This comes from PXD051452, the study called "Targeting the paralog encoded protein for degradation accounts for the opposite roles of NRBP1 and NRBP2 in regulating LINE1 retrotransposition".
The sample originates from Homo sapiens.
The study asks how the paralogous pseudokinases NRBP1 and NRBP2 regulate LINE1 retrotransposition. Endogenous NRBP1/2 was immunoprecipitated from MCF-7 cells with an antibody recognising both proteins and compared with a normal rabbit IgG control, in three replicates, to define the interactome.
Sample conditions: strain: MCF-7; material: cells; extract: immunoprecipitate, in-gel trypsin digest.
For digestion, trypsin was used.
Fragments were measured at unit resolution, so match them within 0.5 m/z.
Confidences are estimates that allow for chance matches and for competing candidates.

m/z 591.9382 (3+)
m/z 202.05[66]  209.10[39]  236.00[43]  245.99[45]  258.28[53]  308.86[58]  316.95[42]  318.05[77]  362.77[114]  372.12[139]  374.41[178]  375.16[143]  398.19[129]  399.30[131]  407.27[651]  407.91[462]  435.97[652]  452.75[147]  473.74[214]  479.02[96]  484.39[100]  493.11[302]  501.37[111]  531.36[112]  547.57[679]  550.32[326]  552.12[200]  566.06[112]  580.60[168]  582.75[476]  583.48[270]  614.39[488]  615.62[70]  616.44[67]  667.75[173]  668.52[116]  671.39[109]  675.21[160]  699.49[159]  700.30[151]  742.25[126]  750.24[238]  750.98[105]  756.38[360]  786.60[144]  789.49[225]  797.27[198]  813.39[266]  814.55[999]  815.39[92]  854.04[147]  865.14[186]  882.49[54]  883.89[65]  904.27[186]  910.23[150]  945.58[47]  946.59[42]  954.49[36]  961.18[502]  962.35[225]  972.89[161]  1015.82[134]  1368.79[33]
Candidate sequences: not identified
Observed mass: 1772.793 Da